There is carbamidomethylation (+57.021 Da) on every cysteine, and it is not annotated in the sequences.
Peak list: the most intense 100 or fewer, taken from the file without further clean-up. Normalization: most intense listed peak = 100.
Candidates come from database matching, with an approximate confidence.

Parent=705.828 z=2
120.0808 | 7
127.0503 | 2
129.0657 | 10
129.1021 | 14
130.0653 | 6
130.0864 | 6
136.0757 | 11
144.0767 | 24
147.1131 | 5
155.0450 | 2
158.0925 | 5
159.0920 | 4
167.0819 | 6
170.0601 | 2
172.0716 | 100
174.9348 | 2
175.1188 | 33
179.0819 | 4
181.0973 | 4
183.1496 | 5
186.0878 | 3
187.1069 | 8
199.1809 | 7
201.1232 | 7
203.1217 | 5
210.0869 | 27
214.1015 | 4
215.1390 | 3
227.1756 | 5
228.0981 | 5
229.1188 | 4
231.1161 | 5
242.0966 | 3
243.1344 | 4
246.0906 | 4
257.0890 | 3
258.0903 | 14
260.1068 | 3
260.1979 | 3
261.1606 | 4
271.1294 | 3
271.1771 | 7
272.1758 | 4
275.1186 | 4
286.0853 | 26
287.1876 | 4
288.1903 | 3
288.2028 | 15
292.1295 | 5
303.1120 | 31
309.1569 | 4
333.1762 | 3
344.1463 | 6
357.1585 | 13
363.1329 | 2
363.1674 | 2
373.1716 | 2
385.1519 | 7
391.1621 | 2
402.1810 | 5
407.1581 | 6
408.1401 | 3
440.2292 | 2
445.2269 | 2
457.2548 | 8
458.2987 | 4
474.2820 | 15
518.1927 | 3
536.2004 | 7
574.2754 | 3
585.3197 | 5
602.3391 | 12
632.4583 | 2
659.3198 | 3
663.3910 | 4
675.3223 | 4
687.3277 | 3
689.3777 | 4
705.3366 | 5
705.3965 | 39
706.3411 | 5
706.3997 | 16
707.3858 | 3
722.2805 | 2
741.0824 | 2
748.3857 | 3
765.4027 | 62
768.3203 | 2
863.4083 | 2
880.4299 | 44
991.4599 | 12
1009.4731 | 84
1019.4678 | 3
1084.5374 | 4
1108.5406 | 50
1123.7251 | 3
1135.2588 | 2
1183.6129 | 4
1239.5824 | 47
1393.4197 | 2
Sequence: (carb)-QMVEDYQWLR
Conf.: 0.99
Runners-up: none in contention
Molecular formula: C62H91N17O19S
Monoisotopic mass: 1409.6398 Da
Explained intensity: 66%
Protein: Protein-tyrosine kinase 2-beta (PTK2B, Q14289)
Observed mass: 1409.641 Da
Order not fixed by the main ion series: none
Matched peaks: 136.0757 -> immonium Y, 144.0767 -> a1, 158.0925 -> y1-NH3, 159.0920 -> immonium W, 172.0716 -> b1, 175.1188 -> y1, 201.1232 -> int(VE-CO), 203.1217 -> int(MV-CO), 229.1188 -> int(VE), 231.1161 -> int(MV), 271.1771 -> y2-NH3, 275.1186 -> a2, 286.0853 -> b2-NH3, 288.2028 -> y2, 292.1295 -> int(YQ), 303.1120 -> b2, 344.1463 -> int(VED), 385.1519 -> b3-NH3, 402.1810 -> b3, 407.1581 -> int(DYQ), 408.1401 -> int(EDY), 457.2548 -> y3-NH3, 474.2820 -> y3, 536.2004 -> int(EDYQ), 585.3197 -> y4-NH3, 602.3391 -> y4, 765.4027 -> y5, 863.4083 -> y6-NH3, 880.4299 -> y6, 991.4599 -> y7-H2O, 1009.4731 -> y7, 1108.5406 -> y8, 1239.5824 -> y9

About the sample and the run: Sample organism: Homo sapiens. Experimental condition: clinical group: histologically normal; time: adult; material: monocytes; extract: basic reversed-phase peptide fractionation; method: basic reversed-phase fractionation, LTQ Orbitrap Elite; fraction: 08. Cleavage enzyme: trypsin. Fragmentation type: HCD.